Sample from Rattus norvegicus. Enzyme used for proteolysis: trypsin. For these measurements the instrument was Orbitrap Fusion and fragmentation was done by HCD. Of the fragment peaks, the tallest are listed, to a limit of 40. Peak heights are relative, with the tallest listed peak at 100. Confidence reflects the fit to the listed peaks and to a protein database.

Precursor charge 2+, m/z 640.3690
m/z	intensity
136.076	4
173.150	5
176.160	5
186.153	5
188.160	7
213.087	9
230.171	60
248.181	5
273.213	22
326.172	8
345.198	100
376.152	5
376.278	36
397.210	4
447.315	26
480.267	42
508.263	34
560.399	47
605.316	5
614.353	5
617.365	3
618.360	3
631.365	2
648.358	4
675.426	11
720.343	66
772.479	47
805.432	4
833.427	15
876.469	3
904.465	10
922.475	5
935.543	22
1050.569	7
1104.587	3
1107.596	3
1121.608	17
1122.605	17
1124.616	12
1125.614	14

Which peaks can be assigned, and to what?
376.278 is y1, 447.315 is y2, 560.399 is y3, 675.426 is y4, 772.479 is y5, 935.543 is y6, 345.198 is b1, 508.263 is b2, 605.316 is b3, 720.343 is b4, 833.427 is b5, 904.465 is b6, 480.267 is a2, 805.432 is a5, 876.469 is a6, 631.365 is precursor-H2O^2+, 213.087 is PD internal, 326.172 is PDL internal, 376.152 is YPD internal, 397.210 is PDLA internal, 136.076 is immonium Y, 230.171 is whole tag

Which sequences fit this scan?
  (+229.16)-DYPDLAK(+229.16) (high)

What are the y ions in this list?
y1, y2, y3, y4, y5 and y6.

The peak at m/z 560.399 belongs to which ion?
mz=560.399; ion=y3; description=the last 3 residues (LAK), charge 1+

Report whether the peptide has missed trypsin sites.
Missed cleavages: none.